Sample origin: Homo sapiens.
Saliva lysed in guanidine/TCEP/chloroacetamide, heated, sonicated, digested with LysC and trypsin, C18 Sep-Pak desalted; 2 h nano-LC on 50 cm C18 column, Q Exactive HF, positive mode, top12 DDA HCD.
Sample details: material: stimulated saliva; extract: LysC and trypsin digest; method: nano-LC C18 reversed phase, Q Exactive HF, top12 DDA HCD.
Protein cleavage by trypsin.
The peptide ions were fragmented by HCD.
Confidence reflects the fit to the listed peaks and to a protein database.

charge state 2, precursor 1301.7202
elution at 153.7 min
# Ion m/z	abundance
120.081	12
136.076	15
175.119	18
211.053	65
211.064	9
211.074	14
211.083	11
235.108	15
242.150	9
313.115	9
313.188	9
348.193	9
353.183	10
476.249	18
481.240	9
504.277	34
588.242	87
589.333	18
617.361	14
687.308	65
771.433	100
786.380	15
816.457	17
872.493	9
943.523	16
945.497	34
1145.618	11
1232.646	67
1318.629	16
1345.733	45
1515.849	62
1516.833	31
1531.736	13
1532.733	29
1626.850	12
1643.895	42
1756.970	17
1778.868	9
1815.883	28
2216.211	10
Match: YALQLQQIQGLISSIEAQLSELR selected as M+1
Confidence: 90%
PTMs: none; Calculated monoisotopic mass: 2600.4174 Da; Protein: Keratin, type I cytoskeletal 13 (KRT13, P13646); Organism: Homo sapiens; Order not fixed by the main ion series: Y1-A2, G10-L11, S14-I15, A17-Q18, S20-L22
Peak labels:
- imm Y, 136.08
- y1, 175.12
- b2, 235.11
- int. LQ, 242.15
- int. ALQ, 313.19
- b3, 348.19
- b4, 476.25
- y4, 504.28
- b5, 589.33
- y5, 617.36
- y7, 816.46
- y8, 945.50
- y10, 1145.62
- y11, 1232.65
- y12, 1345.73
- y14, 1515.85
- y15, 1643.90
- y16, 1756.97